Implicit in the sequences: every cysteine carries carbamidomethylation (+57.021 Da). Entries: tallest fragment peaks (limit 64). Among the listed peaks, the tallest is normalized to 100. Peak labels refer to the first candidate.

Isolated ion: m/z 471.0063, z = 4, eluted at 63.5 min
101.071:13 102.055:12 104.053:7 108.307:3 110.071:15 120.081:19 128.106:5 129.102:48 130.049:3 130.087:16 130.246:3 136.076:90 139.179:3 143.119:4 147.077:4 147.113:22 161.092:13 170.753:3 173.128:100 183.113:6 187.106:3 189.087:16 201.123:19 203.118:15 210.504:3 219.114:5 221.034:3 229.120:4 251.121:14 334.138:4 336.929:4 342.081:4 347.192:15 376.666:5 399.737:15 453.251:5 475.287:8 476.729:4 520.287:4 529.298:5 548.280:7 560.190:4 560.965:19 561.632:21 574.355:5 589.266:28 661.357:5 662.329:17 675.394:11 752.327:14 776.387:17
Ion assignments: 147.113 y1, 347.192 y3, 475.287 y4, 574.355 y5, 453.251 y8++, 560.965 y14+++, 201.123 b2, 129.102 y1-H2O, 130.087 y1-NH3, 183.113 b2-H2O, 173.128 a2, 229.120 internal-LD, 548.280 internal-VRYE, 102.055 imm E, 136.076 imm Y
Call: TVVRYELDTETVKAEK
Posterior probability: 90%
Mods: none
Formula: C82H137N21O29
Monoisotopic mass: 1879.9891 Da
Precursor error: +3.7 ppm
Matched intensity: 54%
Backbone bonds with an ion: 6 of 15
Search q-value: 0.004

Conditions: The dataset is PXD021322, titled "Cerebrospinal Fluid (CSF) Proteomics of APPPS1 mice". In terms of species, the sample is from Mus musculus. Conditions of this sample: material: cerebrospinal fluid; time: adult. The proteins were cleaved with trypsin. Measured on Q Exactive (HCD).